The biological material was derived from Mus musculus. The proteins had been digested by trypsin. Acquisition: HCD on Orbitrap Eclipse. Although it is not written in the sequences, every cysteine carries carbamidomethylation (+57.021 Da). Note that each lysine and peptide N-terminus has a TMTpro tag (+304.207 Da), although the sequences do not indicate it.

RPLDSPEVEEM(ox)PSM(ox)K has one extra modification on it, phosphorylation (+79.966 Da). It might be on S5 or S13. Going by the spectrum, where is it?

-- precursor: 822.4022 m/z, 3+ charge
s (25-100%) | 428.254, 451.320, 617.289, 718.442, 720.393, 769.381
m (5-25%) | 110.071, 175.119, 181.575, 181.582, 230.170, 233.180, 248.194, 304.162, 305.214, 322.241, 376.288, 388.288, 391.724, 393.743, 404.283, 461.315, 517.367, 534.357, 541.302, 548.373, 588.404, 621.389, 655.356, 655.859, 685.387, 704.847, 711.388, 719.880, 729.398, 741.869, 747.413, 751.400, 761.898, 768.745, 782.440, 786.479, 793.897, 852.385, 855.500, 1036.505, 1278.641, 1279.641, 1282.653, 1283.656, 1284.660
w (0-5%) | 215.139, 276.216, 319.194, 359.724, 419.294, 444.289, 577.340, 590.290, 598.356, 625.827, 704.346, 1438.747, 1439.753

The peptide is RPLDS(ph)PEVEEM(ox)PSM(ox)K, with the modification on S5. The assignment to S5 agrees with y4++ at 391.724, y3+ at 685.387 and y4+ at 782.440, while the assignment to S13 does not.

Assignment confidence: almost certain
Fragment ions: y1+ +K 451.320, y2+ +M(ox) 598.356, y3+ +S 685.387, y4+ +P 782.440, y4++ 391.724, b1+ +R 461.315, b4+ +PLD 786.479, b4++ 393.743, b7++ +S(ph)PE 590.290, b8+ +V 1278.641, b9++ +E 704.346, y2-CH4SO+ 534.357, y3-CH4SO+ 621.389, y4-CH4SO+ 718.442, y4-CH4SO++ 359.724, b5-H3PO4+ 855.500, b5-H3PO4++ 428.254, b7-H3PO4++ 541.302, b9-H3PO4++ 655.356, b10-H3PO4+ 1438.747, b10-H3PO4++ 719.880, tag ion 305.214, b9-H3PO4++ isotope 655.859, b9++ isotope 704.847, b10-H3PO4+ isotope 1439.753